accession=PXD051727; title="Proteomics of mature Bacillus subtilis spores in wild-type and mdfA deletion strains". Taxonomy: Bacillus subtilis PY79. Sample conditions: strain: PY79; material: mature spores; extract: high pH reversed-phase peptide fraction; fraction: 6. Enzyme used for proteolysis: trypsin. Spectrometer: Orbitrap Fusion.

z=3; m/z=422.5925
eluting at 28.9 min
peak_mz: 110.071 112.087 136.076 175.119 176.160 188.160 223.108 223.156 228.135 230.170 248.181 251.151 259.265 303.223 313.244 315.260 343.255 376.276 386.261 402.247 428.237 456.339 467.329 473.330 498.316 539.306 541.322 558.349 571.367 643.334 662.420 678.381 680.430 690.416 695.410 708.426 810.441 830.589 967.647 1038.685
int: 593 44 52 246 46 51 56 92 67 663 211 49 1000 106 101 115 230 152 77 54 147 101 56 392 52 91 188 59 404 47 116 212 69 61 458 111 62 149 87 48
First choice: [TMT6plex]-LLDHINRR, near certain, 99%
PTMs: a TMT 6/10/11-plex tag on the N-terminus
Intensity explained: 57%
Backbone bonds with an ion: 5 of 7
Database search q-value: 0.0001
Protein's organism: Bacillus subtilis
Neutral mass: 1264.756 Da
Fragment matches: 175.119 -> y1, 558.349 -> y4, 695.410 -> y5, 810.441 -> y6, 343.255 -> b1, 456.339 -> b2, 571.367 -> b3, 708.426 -> b4, 428.237 -> y3-NH3, 541.322 -> y4-NH3, 678.381 -> y5-NH3, 690.416 -> b4-H2O, 315.260 -> a1, 680.430 -> a4, 223.156 -> internal HI-CO, 228.135 -> internal IN, 251.151 -> internal HI, 110.071 -> imm(H), 112.087 -> imm(R-NH3), 230.170 -> tag ion